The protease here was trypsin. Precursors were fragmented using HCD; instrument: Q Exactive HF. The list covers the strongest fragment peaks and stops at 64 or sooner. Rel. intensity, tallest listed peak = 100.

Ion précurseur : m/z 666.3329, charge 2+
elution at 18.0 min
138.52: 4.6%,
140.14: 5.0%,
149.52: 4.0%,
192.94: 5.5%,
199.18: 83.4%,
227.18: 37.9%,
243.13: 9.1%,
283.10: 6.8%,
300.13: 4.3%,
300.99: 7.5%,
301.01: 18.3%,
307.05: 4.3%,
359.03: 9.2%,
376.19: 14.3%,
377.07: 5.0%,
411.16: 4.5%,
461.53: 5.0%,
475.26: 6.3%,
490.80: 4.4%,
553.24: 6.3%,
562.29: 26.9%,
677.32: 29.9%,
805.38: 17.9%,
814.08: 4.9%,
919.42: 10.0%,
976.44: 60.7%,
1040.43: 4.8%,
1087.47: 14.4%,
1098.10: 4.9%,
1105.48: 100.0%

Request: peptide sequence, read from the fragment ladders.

The neutral mass is 1330.651 Da for the 2+ precursor at m/z 666.3329.

y series, read from the C-terminus, beginning at water plus a proton (19.018):
y 376.19: +357.17 = a stretch that the mass alone does not identify
y 475.26: +99.07 = V
y 562.29: +87.03 = S
y 677.32: +115.03 = D
y 805.38: +128.06 = Q
y 919.42: +114.04 = N
y 976.44: +57.02 = G
y 1105.48: +129.04 = E
The gap from the last y ion to the whole peptide (MH+) is 226.18, which corresponds to perhaps L/I + L/I

That gives [226.18 Da]EGNQDSV[357.17 Da]; these steps do not settle the rest.

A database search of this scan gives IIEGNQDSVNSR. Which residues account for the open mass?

226.18 = II (calculated 226.168)
357.17 = NSR (calculated 357.176)
Its calculated mass is 1330.648 Da, and the precursor gives 1330.651.

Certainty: 0.99
Peaks accounted for:
a2 199.18
b2 227.18
IE internal 243.13
GNQ internal 300.13
y3 376.19
y4 475.26
y10++ 553.24
y5 562.29
y6 677.32
y7 805.38
y8 919.42
y9 976.44
y10-H2O 1087.47
y10 1105.48